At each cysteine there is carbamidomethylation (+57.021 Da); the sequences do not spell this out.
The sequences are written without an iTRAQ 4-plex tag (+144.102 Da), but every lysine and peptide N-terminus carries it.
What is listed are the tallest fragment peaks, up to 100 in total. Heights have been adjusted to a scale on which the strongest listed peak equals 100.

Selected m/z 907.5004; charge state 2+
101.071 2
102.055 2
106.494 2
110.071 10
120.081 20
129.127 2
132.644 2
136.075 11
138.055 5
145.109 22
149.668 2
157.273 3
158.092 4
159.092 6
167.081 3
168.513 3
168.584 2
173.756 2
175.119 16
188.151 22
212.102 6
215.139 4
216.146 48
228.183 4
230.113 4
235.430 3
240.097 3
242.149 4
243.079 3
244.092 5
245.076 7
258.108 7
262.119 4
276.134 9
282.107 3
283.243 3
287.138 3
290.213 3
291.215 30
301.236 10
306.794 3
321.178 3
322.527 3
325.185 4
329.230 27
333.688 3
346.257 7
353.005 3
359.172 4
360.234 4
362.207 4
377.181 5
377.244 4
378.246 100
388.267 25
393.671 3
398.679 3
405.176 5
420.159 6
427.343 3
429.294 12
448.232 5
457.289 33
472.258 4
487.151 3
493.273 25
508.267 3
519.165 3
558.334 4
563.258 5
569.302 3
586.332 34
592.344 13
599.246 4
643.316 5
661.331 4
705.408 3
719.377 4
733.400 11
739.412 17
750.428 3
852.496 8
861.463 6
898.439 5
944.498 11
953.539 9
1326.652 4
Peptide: AIQEFQTLFVDSK
Est. probability: 99%
Other possibilities: none in contention
Mods: only the fixed ones
Formula: C78[13C]6H132N18[15N]2O24
Precursor mass error: -0.2 ppm
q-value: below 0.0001
Species: Mus musculus
Observed mass: 1812.986 Da
Peaks accounted for:
y1: 291.215
y2: 378.246
y3: 493.273
y4: 592.344
y5: 739.412
y6: 852.496
y7: 953.539
b1: 216.146
b2: 329.230
b3: 457.289
b4: 586.332
b5: 733.400
b6: 861.463
y2-18: 360.234
b4-17: 569.302
b7-18: 944.498
a1: 188.151
a2: 301.236
a3: 429.294
a4: 558.334
a5: 705.408
QT-18 internal: 212.102
TL internal: 215.139
QT internal: 230.113
QE-18 internal: 240.097
IQ internal: 242.149
QE internal: 258.108
FQ internal: 276.134
FQT-18 internal: 359.172
TLF internal: 362.207
FQT internal: 377.181
QEF internal: 405.176
Q immonium: 101.071
E immonium: 102.055
F immonium: 120.081
tag ion: 145.109

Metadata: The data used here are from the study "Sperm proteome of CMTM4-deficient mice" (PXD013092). Biological source: Mus musculus. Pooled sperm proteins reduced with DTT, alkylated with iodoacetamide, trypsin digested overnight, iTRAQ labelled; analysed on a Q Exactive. Experimental condition: material: sperm; itraq mix: Cmtm4 knockout and wild type. Protease for the digest: trypsin. These spectra were measured on Q Exactive.